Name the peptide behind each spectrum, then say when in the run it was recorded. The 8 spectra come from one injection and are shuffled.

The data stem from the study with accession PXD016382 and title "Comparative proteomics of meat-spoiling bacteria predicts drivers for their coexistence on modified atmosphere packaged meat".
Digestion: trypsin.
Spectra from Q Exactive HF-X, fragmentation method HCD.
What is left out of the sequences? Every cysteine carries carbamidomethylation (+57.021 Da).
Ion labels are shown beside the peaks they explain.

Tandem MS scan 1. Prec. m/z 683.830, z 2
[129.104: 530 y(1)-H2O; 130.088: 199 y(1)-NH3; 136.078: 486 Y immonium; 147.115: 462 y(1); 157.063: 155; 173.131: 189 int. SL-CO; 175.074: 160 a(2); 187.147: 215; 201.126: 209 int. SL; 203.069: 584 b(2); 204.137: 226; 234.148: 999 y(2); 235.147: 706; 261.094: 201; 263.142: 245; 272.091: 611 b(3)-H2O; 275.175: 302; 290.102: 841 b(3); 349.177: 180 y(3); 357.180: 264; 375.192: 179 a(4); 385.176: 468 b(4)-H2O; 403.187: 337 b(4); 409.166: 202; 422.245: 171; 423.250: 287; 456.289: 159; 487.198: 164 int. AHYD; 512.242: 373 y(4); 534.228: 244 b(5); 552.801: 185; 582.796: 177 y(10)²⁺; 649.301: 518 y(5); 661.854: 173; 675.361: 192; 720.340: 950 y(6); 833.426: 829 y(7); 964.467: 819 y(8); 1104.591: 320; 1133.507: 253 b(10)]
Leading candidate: SDSLMIAHYDSK
Confidence: 0.99
Eluted at 38.6 min

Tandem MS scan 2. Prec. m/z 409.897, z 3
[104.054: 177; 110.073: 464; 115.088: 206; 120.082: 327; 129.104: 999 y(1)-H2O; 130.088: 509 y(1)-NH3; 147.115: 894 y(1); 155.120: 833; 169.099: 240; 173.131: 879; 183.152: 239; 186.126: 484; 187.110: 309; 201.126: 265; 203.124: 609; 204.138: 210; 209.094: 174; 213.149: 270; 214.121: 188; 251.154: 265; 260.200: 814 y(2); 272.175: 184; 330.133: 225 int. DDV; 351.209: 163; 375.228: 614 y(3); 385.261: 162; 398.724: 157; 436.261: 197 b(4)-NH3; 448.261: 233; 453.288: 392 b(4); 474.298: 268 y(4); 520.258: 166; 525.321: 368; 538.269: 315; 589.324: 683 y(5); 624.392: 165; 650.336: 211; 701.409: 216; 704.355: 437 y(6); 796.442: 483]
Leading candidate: NKPLADDVDLK
Confidence: 0.99
Eluted at 36.1 min

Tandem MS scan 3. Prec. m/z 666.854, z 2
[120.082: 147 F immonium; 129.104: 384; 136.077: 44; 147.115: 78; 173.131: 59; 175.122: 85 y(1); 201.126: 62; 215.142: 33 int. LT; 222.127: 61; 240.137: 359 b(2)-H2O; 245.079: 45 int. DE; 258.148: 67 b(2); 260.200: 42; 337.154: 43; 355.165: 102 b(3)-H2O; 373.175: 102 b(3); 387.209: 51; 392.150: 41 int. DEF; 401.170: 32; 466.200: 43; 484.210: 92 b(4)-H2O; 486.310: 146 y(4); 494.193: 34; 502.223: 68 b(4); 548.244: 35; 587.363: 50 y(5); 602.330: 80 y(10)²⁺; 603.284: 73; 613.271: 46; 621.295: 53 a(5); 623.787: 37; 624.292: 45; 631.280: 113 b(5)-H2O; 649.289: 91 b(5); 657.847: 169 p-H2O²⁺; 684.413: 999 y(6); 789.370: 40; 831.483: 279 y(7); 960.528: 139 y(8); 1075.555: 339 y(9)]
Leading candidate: EKDEFPTPLTR
Confidence: 0.99
Eluted at 40.9 min

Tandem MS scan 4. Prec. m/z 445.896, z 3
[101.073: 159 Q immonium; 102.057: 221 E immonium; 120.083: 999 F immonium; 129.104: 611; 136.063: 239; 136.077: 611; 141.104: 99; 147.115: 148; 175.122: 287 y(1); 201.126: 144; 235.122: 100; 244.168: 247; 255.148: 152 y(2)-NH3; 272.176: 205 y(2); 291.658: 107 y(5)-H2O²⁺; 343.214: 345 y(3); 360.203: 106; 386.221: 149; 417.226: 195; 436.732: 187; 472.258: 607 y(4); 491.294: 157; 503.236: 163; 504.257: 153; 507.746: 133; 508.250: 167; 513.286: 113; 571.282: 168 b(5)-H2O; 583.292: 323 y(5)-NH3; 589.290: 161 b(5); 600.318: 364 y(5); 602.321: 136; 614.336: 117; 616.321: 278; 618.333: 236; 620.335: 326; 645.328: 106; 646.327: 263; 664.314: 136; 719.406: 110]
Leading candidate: TKEETFQEAPR
Confidence: 0.99
Eluted at 27.8 min

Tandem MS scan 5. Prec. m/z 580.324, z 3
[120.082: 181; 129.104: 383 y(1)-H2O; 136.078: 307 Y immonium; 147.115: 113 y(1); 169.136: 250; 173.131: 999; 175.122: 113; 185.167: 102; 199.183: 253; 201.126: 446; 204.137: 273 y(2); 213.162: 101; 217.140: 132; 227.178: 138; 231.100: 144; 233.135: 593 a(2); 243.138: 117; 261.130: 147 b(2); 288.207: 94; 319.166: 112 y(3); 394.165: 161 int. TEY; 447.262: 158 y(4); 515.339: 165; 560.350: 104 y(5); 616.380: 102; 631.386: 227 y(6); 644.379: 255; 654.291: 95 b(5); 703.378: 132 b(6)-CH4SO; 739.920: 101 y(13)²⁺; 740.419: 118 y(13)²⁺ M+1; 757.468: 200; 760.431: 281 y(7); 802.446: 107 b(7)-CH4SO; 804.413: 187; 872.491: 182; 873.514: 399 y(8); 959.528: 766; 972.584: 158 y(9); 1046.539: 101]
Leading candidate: M(ox)ITEYLVLEAIKDGK
Confidence: 0.99
Eluted at 55.9 min

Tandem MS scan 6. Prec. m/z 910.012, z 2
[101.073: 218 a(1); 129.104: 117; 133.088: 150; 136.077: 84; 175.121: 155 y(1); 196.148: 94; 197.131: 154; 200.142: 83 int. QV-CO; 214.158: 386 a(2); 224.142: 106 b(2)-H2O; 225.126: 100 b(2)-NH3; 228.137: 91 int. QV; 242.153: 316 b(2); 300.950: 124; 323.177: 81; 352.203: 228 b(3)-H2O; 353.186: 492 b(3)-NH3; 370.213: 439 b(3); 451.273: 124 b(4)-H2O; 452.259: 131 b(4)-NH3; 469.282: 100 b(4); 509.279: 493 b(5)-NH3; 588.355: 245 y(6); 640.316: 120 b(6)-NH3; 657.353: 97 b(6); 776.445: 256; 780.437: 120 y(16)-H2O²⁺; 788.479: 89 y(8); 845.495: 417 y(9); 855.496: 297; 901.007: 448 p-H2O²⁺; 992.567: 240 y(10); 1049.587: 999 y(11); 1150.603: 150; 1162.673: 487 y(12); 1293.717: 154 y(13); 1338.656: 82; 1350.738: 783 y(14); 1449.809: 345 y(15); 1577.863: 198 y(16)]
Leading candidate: QIQVGMLGFGTVGSGVIR
Confidence: 0.99
Eluted at 59.4 min

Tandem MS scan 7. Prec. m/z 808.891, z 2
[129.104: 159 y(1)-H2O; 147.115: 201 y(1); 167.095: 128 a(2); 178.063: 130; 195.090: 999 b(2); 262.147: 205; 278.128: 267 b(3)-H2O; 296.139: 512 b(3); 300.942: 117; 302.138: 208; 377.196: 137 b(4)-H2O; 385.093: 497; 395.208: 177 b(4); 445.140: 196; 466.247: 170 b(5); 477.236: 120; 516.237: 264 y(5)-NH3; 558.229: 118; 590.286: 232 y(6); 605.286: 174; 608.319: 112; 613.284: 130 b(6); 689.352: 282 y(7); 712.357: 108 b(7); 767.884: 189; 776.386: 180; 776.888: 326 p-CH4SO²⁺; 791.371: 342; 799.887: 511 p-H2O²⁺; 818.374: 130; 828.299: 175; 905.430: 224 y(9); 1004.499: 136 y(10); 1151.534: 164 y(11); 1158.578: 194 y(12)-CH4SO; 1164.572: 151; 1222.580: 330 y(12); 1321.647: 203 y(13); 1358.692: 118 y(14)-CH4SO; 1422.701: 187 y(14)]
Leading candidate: GHTVAM(ox)VTDVGGVDDK
Confidence: 0.99
Eluted at 34.1 min

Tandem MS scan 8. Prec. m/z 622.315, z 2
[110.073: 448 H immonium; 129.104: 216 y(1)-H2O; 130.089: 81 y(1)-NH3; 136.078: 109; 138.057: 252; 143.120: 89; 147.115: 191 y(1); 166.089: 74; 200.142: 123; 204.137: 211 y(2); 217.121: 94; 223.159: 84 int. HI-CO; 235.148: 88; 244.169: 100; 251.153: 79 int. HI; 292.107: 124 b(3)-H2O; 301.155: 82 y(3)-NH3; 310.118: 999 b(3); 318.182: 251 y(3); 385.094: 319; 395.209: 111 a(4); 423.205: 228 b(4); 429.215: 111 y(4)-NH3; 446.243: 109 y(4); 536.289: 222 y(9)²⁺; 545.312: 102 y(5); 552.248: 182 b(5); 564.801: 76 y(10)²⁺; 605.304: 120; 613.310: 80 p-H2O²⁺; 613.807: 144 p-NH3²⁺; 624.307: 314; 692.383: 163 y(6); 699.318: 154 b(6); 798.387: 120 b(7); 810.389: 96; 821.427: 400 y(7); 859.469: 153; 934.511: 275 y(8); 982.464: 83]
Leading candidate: DGHIEFVQNGK
Confidence: 0.99
Eluted at 34.0 min